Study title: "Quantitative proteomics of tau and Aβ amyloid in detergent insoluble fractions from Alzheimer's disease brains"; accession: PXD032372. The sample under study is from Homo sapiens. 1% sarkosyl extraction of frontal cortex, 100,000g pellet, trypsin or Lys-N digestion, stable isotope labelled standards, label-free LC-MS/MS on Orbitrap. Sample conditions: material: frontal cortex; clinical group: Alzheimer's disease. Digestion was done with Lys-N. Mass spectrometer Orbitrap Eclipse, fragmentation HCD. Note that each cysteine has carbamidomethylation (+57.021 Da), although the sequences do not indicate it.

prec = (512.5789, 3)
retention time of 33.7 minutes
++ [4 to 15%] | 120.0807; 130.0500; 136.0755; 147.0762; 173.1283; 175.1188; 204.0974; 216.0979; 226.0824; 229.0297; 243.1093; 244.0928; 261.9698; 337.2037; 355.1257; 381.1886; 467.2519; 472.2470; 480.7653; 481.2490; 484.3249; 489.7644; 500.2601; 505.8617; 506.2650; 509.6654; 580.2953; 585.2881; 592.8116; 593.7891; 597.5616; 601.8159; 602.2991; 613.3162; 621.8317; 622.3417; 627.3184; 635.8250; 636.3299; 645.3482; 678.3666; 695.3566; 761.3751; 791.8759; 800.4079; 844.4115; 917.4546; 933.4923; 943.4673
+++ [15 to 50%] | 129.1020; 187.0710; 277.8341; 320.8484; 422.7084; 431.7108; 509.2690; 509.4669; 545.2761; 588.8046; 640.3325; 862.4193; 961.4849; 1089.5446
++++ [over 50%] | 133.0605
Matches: {"KAHYGGFTVQNEAN": "confident"}
Modified residues: none
Molecular formula: C67H98N20O22
Theoretical neutral mass: 1534.7165 Da
Share of listed intensity explained: 53%
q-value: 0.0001
Source protein: Fibrinogen beta chain (FGB, P02675)
Protein positions: 353-366
Species: Homo sapiens
Observed mass: 1534.715 Da
Order not fixed by the main ion series: K1-Y4, G5-F7
Peak identities:
120.0807 immonium F
133.0605 y1
136.0755 immonium Y
187.0710 y2-NH3
204.0974 y2
216.0979 internal NE-CO
226.0824 internal NE-H2O
243.1093 internal QN
244.0928 internal NE
381.1886 b7^2
422.7084 b8-H2O^2
431.7108 b8^2
472.2470 b9-H2O^2
481.2490 b9^2
500.2601 b4
545.2761 b10^2
593.7891 b11-NH3^2
602.2991 b11^2
761.3751 b7
844.4115 b8-H2O
862.4193 b8
933.4923 a9
943.4673 b9-H2O
961.4849 b9
1089.5446 b10